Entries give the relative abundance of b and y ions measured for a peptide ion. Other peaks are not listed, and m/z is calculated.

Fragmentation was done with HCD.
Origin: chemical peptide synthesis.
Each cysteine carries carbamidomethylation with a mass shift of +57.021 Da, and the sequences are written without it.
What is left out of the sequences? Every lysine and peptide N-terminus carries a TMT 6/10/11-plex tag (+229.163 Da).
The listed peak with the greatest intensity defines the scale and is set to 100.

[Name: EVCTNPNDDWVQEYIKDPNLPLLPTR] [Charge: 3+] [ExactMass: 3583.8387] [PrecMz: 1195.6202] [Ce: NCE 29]
359.21 (I=12) b1
373.22 (I=12) y3
458.28 (I=6) b2
696.44 (I=12) y6
833.40 (I=25) b5
885.03 (I=6) y13++
1020.62 (I=100) y9
1156.15 (I=6) y17++
1159.53 (I=6) b8
1274.55 (I=19) b9
1283.12 (I=50) b17++

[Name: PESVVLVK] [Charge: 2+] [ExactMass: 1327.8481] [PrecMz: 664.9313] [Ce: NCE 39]
376.28 (I=100) y1
456.27 (I=54) b2
475.34 (I=55) y2
543.30 (I=61) b3
588.43 (I=60) y3
642.37 (I=78) b4
687.50 (I=44) y4
741.43 (I=85) b5
786.57 (I=11) y5
854.52 (I=60) b6
873.60 (I=20) y6
953.59 (I=28) b7
1002.64 (I=5) y7

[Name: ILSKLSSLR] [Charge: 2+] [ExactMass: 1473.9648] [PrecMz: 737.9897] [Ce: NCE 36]
175.12 (I=100) y1
288.20 (I=13) y2
343.25 (I=62) b1
375.24 (I=7) y3
450.82 (I=6) b4++
456.34 (I=26) b2
462.27 (I=12) y4
466.81 (I=3) y6++
507.36 (I=9) b5++
510.32 (I=5) y7++
543.37 (I=8) b3
550.88 (I=12) b6++
566.87 (I=15) y8++
575.35 (I=9) y5
594.39 (I=27) b7++
650.93 (I=25) b8++
900.63 (I=10) b4
932.61 (I=9) y6
1013.71 (I=9) b5
1019.64 (I=37) y7
1100.74 (I=10) b6
1132.73 (I=81) y8
1187.78 (I=16) b7
1300.86 (I=47) b8

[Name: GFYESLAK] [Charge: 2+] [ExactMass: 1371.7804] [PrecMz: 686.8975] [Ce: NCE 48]
287.19 (I=100) b1
376.28 (I=36) y1
434.26 (I=63) b2
447.31 (I=23) y2
560.40 (I=6) y3
597.32 (I=23) b3
647.43 (I=7) y4
726.37 (I=31) b4
776.47 (I=2) y5
813.40 (I=17) b5
926.48 (I=3) b6

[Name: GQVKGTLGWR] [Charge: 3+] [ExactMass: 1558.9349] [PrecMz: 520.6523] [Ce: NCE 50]
175.12 (I=100) y1
287.19 (I=35) b1
361.20 (I=8) y2
415.25 (I=71) b2
418.22 (I=12) y3
436.29 (I=12) b4++
464.80 (I=19) b5++
514.32 (I=25) b3
515.33 (I=21) b6++
571.87 (I=2) b7++
632.35 (I=7) y5
689.37 (I=17) y6
693.42 (I=3) b9++

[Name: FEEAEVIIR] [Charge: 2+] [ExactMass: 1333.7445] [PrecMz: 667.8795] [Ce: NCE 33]
175.12 (I=100) y1
288.20 (I=10) y2
377.24 (I=23) b1
401.29 (I=7) y3
500.36 (I=55) y4
506.28 (I=26) b2
629.40 (I=3) y5
635.32 (I=26) b3
700.44 (I=36) y6
706.36 (I=21) b4
829.48 (I=28) y7
835.40 (I=88) b5
934.47 (I=83) b6
958.52 (I=30) y8
1047.56 (I=61) b7
1160.64 (I=26) b8

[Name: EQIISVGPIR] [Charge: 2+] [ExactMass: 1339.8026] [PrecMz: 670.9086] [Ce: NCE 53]
175.12 (I=76) y1
271.18 (I=15) y5++
288.20 (I=2) y2
359.21 (I=81) b1
385.26 (I=6) y3
442.28 (I=10) y4
487.27 (I=100) b2
541.35 (I=3) y5
600.36 (I=42) b3
628.38 (I=3) y6
713.44 (I=13) b4
741.46 (I=2) y7
800.47 (I=9) b5
854.55 (I=1) y8
982.60 (I=1) y9